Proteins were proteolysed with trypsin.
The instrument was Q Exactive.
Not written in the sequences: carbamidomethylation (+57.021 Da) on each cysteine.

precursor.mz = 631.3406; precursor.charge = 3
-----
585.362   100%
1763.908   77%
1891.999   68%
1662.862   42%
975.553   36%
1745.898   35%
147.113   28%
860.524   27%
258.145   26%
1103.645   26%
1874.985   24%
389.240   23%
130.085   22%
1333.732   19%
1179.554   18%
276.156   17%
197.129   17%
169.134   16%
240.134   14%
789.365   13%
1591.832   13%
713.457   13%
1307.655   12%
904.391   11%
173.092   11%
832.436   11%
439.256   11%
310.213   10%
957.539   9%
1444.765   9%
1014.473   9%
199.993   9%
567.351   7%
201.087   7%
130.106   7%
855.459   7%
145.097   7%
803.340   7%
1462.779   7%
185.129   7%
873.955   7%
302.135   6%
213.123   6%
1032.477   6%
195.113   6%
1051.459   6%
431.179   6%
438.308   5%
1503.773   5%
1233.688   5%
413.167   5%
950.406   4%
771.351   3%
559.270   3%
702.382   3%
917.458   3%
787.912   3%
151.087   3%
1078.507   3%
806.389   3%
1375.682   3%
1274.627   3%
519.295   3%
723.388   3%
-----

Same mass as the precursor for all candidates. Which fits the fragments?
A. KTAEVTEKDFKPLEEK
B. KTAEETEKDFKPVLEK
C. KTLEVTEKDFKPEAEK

Option: B; peptide: KTAEETEKDFKPVLEK. A count of matched b and y ions gives 7 for A, 21 for B and 5 for C.

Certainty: 99%
Fragment annotation:
585.362 y5
1763.908 y15
1891.999 p
1662.862 y14
975.553 y8
1745.898 b15
147.113 y1
860.524 y7
258.145 y2-H2O
1103.645 y9
389.240 y3
130.085 y1-NH3
1333.732 y11
1179.554 b10
276.156 y2
197.129 internal PV
169.134 internal PV-CO
789.365 b7
1591.832 y13
713.457 y6
1307.655 b11
173.092 internal TA
439.256 internal PVLE
310.213 internal PVL
957.539 y8-H2O
1444.765 y12-H2O
1014.473 b9-H2O
567.351 y5-H2O
201.087 internal AE
145.097 internal TA-CO
1462.779 y12
302.135 internal TAE
213.123 b2-NH3
1032.477 b9
431.179 internal TAEE
438.308 internal KPVL
1503.773 b13
771.351 b7-H2O
559.270 b5
917.458 b8
519.295 internal KDFK